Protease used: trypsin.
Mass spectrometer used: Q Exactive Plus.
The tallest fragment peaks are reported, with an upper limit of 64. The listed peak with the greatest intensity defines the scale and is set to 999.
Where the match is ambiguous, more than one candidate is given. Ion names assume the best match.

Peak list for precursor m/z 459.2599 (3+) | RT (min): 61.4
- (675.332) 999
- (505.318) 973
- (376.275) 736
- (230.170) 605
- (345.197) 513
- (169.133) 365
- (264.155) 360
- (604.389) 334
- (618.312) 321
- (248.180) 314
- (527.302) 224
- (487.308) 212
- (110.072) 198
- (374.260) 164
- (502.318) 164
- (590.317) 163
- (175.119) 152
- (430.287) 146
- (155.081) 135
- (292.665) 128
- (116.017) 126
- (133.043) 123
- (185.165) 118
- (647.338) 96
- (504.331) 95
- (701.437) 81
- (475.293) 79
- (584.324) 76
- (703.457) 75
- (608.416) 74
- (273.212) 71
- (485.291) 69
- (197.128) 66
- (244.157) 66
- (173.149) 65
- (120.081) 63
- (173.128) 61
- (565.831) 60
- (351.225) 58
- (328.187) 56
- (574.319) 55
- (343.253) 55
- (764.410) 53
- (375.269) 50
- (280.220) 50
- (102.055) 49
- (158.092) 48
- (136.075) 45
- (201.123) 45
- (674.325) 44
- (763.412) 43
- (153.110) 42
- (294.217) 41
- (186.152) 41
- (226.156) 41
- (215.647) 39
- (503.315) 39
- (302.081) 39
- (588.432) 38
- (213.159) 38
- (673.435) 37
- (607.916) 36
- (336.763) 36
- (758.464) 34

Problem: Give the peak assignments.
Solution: 376.275 = y1, 505.318 = y2, 604.389 = y3, 701.437 = y4, 351.225 = y4^2, 758.464 = y5, 345.197 = b1, 618.312 = b3, 675.332 = b4, 487.308 = y2-18, 244.157 = y2-18^2, 430.287 = a2, 590.317 = a3, 647.338 = a4, 155.081 = GP internal, 169.133 = PV-28 internal, 197.128 = PV internal, 102.055 = immonium E, 133.043 = immonium C(cam), 230.170 = tag ion

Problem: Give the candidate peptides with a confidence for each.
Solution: [TMT6plex]-DLC[Carbamidomethyl]GPVEK[TMT6plex] (99%)

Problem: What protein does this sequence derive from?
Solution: Lipocalin/cytosolic fatty-acid binding domain-containing protein (A0A8C0NNL4), residues 295 to 302.

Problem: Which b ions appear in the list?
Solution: b1, b3 and b4.

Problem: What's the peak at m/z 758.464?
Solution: Ion y5 is the peak at m/z 758.464: the last 5 residues (GPVEK), charge 1+.

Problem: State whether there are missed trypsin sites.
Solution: No.